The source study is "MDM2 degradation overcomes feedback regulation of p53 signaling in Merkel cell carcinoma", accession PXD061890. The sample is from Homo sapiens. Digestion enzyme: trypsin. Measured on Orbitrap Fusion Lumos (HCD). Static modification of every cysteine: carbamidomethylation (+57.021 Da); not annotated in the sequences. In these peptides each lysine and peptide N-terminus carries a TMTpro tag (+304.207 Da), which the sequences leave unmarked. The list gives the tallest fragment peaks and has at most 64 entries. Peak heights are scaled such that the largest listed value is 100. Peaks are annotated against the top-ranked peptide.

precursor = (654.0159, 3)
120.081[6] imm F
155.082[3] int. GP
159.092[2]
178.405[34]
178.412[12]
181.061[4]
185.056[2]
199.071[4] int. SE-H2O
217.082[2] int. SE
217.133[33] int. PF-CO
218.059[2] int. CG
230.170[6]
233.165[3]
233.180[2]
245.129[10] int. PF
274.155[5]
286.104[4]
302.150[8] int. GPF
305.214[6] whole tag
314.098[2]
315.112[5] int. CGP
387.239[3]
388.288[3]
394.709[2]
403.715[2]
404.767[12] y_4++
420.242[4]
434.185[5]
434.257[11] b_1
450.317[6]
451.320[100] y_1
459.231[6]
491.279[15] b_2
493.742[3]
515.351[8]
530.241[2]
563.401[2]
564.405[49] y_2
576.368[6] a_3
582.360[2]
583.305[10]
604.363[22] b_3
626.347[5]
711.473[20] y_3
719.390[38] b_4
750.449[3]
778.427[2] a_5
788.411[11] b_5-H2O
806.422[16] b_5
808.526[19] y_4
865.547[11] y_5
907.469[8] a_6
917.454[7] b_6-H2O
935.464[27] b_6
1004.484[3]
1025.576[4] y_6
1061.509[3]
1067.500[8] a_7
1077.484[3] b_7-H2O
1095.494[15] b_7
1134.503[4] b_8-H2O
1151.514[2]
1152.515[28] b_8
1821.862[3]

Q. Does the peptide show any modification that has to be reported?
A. The answer is no.

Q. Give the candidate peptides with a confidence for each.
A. EGIDSECGPFIK (0.99)

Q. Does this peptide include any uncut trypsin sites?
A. None were missed.

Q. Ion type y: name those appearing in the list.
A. y1, y2, y3, y4, y5 and y6.

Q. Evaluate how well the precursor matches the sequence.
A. Calc. m/z 654.0162, error -0.5 ppm.